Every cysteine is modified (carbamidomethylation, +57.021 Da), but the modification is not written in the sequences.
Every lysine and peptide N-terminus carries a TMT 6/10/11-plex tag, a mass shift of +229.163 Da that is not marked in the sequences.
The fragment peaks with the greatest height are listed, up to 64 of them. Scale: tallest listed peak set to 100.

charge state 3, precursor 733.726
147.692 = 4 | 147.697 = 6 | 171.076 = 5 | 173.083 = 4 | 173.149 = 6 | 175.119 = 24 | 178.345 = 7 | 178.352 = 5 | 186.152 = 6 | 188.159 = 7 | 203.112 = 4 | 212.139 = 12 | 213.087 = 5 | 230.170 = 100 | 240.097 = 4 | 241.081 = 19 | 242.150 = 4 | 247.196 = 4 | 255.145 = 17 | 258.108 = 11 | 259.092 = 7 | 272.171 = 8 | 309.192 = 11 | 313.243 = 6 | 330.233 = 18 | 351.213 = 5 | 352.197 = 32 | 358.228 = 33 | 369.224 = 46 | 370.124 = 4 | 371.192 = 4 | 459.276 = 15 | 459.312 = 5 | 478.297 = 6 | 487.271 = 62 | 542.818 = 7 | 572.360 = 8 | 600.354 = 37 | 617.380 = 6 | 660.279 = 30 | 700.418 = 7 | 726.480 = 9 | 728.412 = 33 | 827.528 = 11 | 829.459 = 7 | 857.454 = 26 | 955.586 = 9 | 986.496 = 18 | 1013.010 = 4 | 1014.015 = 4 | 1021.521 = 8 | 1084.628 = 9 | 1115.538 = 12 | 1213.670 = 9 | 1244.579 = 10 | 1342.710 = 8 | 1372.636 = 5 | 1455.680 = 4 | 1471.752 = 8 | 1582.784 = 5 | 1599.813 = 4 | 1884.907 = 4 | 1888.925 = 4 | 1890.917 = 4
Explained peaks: {"175.119": "y1 +R", "272.171": "y2 +P", "369.224": "y3 +P", "726.480": "y4 +K", "827.528": "y5 +T", "955.586": "y6 +Q", "478.297": "y6++", "1084.628": "y7 +E", "542.818": "y7++", "1213.670": "y8 +E", "1342.710": "y9 +E", "1471.752": "y10 +E", "1599.813": "y11 +Q", "358.228": "b1 +Q", "487.271": "b2 +E", "600.354": "b3 +L", "728.412": "b4 +Q", "857.454": "b5 +E", "986.496": "b6 +E", "1115.538": "b7 +E", "1244.579": "b8 +E", "1372.636": "b9 +Q", "255.145": "y2-NH3", "351.213": "y3-H2O", "352.197": "y3-NH3", "1582.784": "y11-NH3", "1455.680": "b10-H2O", "330.233": "a1", "459.276": "a2", "572.360": "a3", "700.418": "a4", "829.459": "a5", "240.097": "int. QE-H2O", "241.081": "int. EE-H2O", "242.150": "int. LQ", "258.108": "int. QE", "259.092": "int. EE", "371.192": "int. ELQ", "459.312": "int. TK", "230.170": "cleaved tag"}
Match: QELQEEEEQTKPPR
Confidence in the match: 0.99
Modified residues: only the fixed ones | Calculated monoisotopic mass: 2198.1585 Da | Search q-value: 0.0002 | Protein match: DNA ligase 1 (LIG1, P18858) | Protein positions: 209-222 | Organism: Homo sapiens

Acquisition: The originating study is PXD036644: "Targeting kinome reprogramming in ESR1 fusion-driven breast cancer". The study covers Homo sapiens and Mus musculus. Sample details: material: patient-derived xenograft tumor; clinical group: ER-positive breast cancer; fraction: 04. The enzyme used for digestion was trypsin. The fragmentation method was HCD, and the measurements were made on LTQ Orbitrap.